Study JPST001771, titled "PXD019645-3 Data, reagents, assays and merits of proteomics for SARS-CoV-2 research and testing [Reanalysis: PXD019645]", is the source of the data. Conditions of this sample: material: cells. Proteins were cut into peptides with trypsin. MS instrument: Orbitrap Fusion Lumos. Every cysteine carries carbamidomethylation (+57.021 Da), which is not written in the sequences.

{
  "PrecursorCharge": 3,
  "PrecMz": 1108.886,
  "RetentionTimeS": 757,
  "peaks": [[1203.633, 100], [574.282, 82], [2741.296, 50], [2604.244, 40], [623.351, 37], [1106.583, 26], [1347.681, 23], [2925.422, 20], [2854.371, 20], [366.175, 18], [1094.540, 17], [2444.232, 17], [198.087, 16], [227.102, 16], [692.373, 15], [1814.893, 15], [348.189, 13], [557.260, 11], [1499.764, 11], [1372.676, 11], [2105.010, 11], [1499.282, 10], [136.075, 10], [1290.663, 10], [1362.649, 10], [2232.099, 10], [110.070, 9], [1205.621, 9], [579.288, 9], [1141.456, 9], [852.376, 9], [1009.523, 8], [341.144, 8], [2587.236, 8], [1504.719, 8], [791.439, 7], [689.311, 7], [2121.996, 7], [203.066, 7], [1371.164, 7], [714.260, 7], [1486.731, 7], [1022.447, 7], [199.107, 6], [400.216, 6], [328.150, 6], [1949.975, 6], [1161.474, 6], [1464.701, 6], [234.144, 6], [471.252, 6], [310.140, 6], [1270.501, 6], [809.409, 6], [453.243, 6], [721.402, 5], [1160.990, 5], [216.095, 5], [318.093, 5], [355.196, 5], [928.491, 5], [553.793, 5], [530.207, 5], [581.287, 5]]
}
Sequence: GSALAALHCGRPPESPVNYGSPPSIADTLFSR
Estimated probability: 99%
Other contenders: n/a
Molecular formula: C145H226N42O46S | Theoretical neutral mass: 3323.6357 Da | Matched intensity: 64% | Bond coverage: 17 of 31 | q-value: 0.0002 | Order not fixed by the main ion series: G1-A3, L4-A5, G10-R11, P12-S15, P16-N18, S24-I25, T28-R32
Peaks accounted for: 623.351 = y5, 809.409 = y7 +AD, 1009.523 = y9 +SI, 1106.583 = y10 +P, 553.793 = y10^2+, 1203.633 = y11 +P, 1290.663 = y12 +S, 1347.681 = y13 +G, 2444.232 = y23, 2604.244 = y24 +C, 2741.296 = y25 +H, 1371.164 = y25^2+, 2854.371 = y26 +L, 2925.422 = y27 +A, 216.095 = b3 +GSA, 400.216 = b5 +LA, 471.252 = b6 +A, 721.402 = b8 +LH, 1094.540 = b11 +CGR, 1504.719 = b15, 1814.893 = b18 +PVN, 2121.996 = b21 +YGS, 2587.236 = b26, 1362.649 = y25-NH3^2+, 198.087 = b3-H2O, 453.243 = b6-H2O, 1486.731 = b15-H2O, 2105.010 = b21-NH3, 199.107 = internal PE-CO, 227.102 = internal PE, 348.189 = internal LFS, 581.287 = internal PPSIAD, 110.070 = imm H, 136.075 = imm Y